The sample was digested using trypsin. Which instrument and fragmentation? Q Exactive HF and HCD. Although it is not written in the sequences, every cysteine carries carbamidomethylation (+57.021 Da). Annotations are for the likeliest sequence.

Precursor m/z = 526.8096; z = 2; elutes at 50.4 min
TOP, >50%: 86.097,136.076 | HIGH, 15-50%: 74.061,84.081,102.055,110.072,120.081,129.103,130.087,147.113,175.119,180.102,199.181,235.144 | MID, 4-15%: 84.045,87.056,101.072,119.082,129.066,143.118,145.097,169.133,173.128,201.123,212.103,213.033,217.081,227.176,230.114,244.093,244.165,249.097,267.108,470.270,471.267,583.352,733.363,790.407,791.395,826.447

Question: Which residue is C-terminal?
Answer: K, that is, lysine.

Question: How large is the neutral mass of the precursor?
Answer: 1051.605 Da [(m/z − 1.00728) × 2].

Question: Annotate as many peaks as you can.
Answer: y1+ +K 147.113; y7+ 826.447; b2+ +LL 227.176; b4+ +NE 470.270; b5+ +I 583.352; y1-H2O+ 129.103; y1-NH3+ 130.087; b7-NH3+ 790.407; a2+ 199.181; int NE 244.093; immonium E-H2O 84.045; immonium K-NH3 84.081; immonium L/I 86.097; immonium N 87.056; immonium E 102.055; immonium H 110.072

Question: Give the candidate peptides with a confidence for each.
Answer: LLNEIHSVK [98%]

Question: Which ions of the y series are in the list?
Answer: y1 and y7.

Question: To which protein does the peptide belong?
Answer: Bromo domain-containing protein (bet-2, Q20947, Caenorhabditis elegans), residues 563 to 571.

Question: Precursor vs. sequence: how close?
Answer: Calculation gives m/z 526.8086, hence an error of +1.9 ppm.

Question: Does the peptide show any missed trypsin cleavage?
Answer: No site was missed.